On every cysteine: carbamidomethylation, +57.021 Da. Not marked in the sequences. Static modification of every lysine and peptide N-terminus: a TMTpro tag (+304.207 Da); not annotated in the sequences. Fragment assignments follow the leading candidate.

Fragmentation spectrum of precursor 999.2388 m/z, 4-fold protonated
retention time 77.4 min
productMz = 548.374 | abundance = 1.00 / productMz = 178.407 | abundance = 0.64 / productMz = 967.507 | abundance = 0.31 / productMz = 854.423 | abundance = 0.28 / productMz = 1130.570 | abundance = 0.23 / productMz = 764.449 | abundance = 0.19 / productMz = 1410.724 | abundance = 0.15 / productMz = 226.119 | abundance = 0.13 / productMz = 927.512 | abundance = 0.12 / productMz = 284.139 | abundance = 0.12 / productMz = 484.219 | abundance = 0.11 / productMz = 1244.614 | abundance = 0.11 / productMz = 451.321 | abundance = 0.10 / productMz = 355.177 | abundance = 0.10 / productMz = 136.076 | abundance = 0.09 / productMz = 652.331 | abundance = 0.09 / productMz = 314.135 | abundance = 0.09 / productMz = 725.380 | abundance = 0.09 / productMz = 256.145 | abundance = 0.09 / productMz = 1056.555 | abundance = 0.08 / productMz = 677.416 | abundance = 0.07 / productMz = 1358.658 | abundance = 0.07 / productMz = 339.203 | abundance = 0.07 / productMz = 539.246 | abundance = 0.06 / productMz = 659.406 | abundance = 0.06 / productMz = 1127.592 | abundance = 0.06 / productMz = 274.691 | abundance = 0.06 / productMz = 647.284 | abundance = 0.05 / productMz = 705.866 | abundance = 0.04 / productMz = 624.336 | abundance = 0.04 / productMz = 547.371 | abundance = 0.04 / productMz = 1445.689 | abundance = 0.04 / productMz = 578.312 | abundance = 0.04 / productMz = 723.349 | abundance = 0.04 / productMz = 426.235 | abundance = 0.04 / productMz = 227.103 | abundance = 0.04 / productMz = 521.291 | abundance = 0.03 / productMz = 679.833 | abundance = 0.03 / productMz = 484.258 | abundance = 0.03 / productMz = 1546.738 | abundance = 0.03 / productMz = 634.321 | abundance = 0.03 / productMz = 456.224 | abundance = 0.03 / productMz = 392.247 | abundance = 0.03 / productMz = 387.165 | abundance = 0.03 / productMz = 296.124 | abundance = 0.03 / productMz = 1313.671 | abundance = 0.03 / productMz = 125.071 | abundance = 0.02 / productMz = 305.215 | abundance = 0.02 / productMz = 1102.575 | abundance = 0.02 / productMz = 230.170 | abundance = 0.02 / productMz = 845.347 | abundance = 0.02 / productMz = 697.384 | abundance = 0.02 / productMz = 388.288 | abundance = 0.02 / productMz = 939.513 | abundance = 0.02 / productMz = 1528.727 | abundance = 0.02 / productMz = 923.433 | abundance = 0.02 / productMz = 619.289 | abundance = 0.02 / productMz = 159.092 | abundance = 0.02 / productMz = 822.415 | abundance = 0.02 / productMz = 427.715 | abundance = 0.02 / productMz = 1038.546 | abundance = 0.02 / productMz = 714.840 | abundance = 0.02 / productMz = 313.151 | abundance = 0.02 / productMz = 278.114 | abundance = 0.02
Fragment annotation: 451.321 = y1 | 548.374 = y2 | 274.691 = y2++ | 677.416 = y3 | 764.449 = y4 | 927.512 = y5 | 1056.555 = y6 | 1127.592 = y7 | 1313.671 = y8 | 1410.724 = y9 | 705.866 = y9++ | 392.247 = b1 | 521.291 = b2 | 578.312 = b3 | 725.380 = b4 | 854.423 = b5 | 967.507 = b6 | 1130.570 = b7 | 1244.614 = b8 | 1358.658 = b9 | 1445.689 = b10 | 1546.738 = b11 | 659.406 = y3-H2O | 1038.546 = y6-H2O | 1528.727 = b11-H2O | 697.384 = a4 | 939.513 = a6 | 1102.575 = a7 | 226.119 = PQ internal | 227.103 = PE internal | 256.145 = PW-CO internal | 278.114 = YN internal | 284.139 = PW internal | 296.124 = SPE-H2O internal | 313.151 = SPQ internal | 314.135 = SPE internal | 339.203 = PQL internal | 355.177 = PWA internal | 387.165 = WAE internal | 426.235 = SPQL internal | 484.219 = PWAE internal | 539.246 = PESPQ internal | 647.284 = PWAEY internal | 652.331 = PESPQL internal | 136.076 = imm(Y) | 159.092 = imm(W) | 305.215 = intact tag
Possible sequences:
1. SEGFELYNNSTQNGSPESPQLPWAEYSEPK (confidence 0.99)
Mods: only the fixed ones; Formula: C165[13C]14H263N39[15N]4O60; Share of listed intensity explained: 81%; Cleavages seen: 20 of 29; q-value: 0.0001; Protein's organism: Homo sapiens; Precursor neutral mass: 3992.926 Da; Order not shown by the fragments: Q12-L21

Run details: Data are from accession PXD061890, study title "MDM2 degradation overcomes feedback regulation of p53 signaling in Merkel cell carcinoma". The sample under study is from Homo sapiens. Enzyme used for proteolysis: trypsin. Instrument: Orbitrap Fusion Lumos, HCD.